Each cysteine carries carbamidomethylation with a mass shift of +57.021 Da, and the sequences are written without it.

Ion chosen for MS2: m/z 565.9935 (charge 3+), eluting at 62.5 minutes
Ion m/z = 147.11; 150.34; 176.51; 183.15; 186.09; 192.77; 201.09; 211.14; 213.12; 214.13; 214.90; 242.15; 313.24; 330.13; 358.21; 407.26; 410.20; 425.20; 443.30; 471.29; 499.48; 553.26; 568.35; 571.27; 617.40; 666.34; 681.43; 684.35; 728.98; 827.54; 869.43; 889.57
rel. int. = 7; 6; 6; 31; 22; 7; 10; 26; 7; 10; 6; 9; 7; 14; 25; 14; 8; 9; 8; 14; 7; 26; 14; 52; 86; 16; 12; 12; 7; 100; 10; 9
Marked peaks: y7 at 827.54 | y5 at 617.40 | b5 at 571.27 | internal PL-CO at 183.15 | internal PL at 211.14 | b5-H2O at 553.26 | internal PLF at 358.21 | internal GQ at 186.09 | b6-H2O at 666.34 | internal AEE at 330.13 | internal LPLF at 471.29 | y3 at 407.26 | internal PLPLF at 568.35 | b6 at 684.35 | internal PLPLFI at 681.43 | b8 at 869.43 | internal AE at 201.09 | b2 at 242.15 | b4-NH3 at 425.20 | y1 at 147.11
Candidate: QIAEELGQPLPLFIK (confidence 99%)
Monoisotopic mass: 1694.9607 Da
Precursor mass error: -1.2 ppm
Bond coverage: 7 of 14
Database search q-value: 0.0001
From protein: Galactofuranosyltransferase GlfT2 (glfT2, A0R628)
Residues: 367-381
Neutral mass: 1694.959 Da

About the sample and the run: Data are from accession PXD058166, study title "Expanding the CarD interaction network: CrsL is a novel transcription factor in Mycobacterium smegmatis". The sample is from Mycolicibacterium smegmatis. Experimental condition: material: cells; genotype: ApeB-FLAG; treatment: anhydrotetracycline induction; dose: 10 ng/mL anhydrotetracycline; time: stationary phase (24 h); medium: Middlebrook 7H9 with 0.2% glycerol and 0.05% Tween 80; extract: anti-FLAG immunoprecipitation eluate. Proteins were digested with trypsin. Run on Orbitrap Fusion Lumos, fragmented with HCD.